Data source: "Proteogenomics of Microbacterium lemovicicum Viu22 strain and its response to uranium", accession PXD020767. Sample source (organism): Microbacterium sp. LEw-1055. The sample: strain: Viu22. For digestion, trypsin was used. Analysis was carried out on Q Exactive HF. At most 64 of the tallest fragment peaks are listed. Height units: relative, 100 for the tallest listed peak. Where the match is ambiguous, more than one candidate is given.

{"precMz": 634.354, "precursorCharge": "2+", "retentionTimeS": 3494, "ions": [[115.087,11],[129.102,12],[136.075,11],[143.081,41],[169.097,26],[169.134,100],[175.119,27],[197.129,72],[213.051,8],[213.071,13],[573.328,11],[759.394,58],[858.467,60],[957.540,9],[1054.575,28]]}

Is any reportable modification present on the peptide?
The answer is no.

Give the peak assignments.
175.119 y1, 573.328 y5, 759.394 y7, 858.467 y8, 957.540 y9, 1054.575 y10, 143.081 b2, 115.087 a2, 169.097 internal AP, 169.134 internal PV-CO, 197.129 internal PV

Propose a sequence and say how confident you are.
* AAAPVVGEVVAER - 0.99

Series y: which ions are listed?
y1, y5, y7, y8, y9 and y10.